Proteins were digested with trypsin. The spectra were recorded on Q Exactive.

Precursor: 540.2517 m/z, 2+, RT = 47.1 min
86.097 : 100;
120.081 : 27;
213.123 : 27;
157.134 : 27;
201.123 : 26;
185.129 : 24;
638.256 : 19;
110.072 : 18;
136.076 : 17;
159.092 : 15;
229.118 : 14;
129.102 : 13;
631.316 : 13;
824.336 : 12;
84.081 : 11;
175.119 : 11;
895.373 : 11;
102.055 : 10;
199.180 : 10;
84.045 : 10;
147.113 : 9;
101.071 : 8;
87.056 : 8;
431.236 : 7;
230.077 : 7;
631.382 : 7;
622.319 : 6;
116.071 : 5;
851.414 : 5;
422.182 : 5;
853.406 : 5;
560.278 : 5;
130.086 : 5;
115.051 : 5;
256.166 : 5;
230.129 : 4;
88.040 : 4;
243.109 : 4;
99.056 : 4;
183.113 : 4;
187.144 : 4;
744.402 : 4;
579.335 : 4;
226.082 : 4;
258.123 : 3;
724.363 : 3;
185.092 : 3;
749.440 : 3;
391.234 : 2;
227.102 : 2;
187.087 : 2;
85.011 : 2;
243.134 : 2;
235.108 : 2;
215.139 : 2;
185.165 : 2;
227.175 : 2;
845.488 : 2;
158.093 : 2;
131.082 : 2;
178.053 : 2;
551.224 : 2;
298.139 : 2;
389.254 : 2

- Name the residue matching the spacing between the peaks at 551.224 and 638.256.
  The spacing comes out at 87.032. That corresponds to serine (S), residue mass 87.032.

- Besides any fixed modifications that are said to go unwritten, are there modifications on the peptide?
  Yes; carbamidomethylation on C7.

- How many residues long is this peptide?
  A total of 9 residues.

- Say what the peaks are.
  y1 175.119; y3 422.182; y4 551.224; y5 638.256; y6 824.336; y7 895.373; b2 185.129; b3 256.166; y1-NH3 158.093; a2 157.134; Imm-E-H2O 84.045; Imm-L/I 86.097; Imm-E 102.055; Imm-W 159.092

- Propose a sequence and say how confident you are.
  ALAWSEC(cam)SR, 99%

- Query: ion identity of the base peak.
  Assignment for m/z 86.097: Imm-L/I, i.e. the immonium ion of leucine or isoleucine.

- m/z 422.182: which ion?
  That's y3 at m/z 422.182, in other words the last 3 residues (CSR), charge 1+.

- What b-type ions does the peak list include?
  b2 and b3.

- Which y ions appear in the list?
  y1, y3, y4, y5, y6 and y7.